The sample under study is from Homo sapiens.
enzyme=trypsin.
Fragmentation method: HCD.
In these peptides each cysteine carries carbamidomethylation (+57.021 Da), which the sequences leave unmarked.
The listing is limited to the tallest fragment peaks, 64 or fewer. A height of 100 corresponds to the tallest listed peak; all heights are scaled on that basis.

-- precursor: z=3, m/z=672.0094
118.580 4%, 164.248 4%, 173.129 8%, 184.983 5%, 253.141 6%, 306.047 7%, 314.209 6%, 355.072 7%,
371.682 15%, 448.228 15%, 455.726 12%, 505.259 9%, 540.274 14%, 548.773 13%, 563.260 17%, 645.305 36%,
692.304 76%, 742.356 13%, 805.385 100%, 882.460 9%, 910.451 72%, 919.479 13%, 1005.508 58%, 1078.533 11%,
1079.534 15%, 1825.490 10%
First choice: VRMEEPPAVSLLQ[Deamidated]DWSR
Match confidence: 0.99
Theoretical neutral mass: 2012.9990 Da
Mass error: +3.7 ppm
From protein: Spindlin interactor and repressor of chromatin-binding protein (SPINDOC, Q9BUA3)
Location: 328-344
Assigned peaks:
448.228	y3+
563.260	y4+
692.304	y5+
805.385	y6+
1005.508	y8+
645.305	b5+
742.356	b6+
371.682	b6++
910.451	b8+
455.726	b8++
505.259	b9++
548.773	b10++
1078.533	b10-H2O+
1079.534	b10-NH3+
540.274	b10-NH3++
314.209	internal SLL